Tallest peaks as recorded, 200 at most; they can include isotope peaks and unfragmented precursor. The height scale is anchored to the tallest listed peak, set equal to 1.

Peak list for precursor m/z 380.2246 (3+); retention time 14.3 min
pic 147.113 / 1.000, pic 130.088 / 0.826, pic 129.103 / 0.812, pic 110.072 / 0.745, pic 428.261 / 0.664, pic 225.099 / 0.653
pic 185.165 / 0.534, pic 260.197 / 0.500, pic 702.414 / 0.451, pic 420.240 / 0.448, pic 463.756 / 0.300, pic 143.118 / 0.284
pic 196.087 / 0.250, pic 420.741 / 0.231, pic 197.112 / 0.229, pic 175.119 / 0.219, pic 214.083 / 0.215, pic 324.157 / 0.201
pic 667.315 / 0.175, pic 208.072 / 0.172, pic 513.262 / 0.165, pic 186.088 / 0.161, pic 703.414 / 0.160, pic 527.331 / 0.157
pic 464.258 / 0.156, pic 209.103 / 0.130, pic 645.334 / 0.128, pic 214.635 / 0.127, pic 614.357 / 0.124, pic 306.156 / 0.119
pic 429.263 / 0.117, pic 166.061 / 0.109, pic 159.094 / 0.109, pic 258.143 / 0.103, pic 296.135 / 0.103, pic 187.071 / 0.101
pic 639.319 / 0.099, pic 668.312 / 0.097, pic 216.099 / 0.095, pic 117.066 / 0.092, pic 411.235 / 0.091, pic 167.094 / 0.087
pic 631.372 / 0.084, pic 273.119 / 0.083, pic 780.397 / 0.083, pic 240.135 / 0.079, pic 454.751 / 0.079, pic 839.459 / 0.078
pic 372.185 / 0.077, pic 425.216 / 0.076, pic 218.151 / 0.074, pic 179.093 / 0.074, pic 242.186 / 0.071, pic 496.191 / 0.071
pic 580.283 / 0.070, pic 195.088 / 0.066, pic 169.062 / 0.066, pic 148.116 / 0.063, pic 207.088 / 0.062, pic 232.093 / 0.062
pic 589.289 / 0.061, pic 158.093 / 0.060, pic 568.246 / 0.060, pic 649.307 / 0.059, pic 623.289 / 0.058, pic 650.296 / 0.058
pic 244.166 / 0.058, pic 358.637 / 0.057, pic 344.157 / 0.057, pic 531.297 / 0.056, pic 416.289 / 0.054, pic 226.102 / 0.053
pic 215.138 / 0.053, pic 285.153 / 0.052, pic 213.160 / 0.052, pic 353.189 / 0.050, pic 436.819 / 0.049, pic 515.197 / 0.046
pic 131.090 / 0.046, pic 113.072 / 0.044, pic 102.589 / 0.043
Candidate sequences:
* IVSHANTGVLK - 0.99
Molecular formula: C50H87N15O15
Precursor mass error: +1.2 ppm
Backbone bonds with an ion: 8 of 10
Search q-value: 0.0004
Protein match: Focadhesin (FOCAD, Q5VW36)
Protein positions: 1629-1639
Measured neutral mass: 1137.652 Da
Residues the ladder does not order: I1-V2, N6-T7
Fragment matches: imm(H) at 110.072; y1-H2O at 129.103; y1-NH3 at 130.088; y1-NH3 isotope at 131.090; y1 at 147.113; y1 isotope at 148.116; int(AN-CO) at 158.093; a2 at 185.165; int(AN) at 186.088; int(SH-H2O) at 207.088; int(HA) at 209.103; b2 at 213.160; int(NT) at 216.099; int(SH) at 225.099; int(SH) isotope at 226.102; int(TGV-H2O) at 240.135; y2-H2O at 242.186; int(TGV) at 258.143; y2 at 260.197; int(NTG) at 273.119; int(SHA) at 296.135; int(ANTG) at 344.157; b7-H2O++ at 353.189; int(NTGV) at 372.185; y8-H2O++ at 411.235; y4 at 416.289; y8++ at 420.240; y8++ isotope at 420.741; y9-H2O++ at 454.751; y9++ at 463.756; y9++ isotope at 464.258; y6-NH3 at 614.357; y6 at 631.372; y7 at 702.414; y7 isotope at 703.414; b8 at 780.397

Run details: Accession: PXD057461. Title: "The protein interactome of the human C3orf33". Biological source: Homo sapiens. Sample details: strain: U2OS; material: cells; genotype: stable expression of 3xFlag-tagged C3orf33; treatment: anti-Flag affinity purification; medium: DMEM high glucose with 10% FBS; extract: anti-Flag bead eluate (3xFlag peptide competition). The protease here was trypsin. The spectra were recorded on Q Exactive.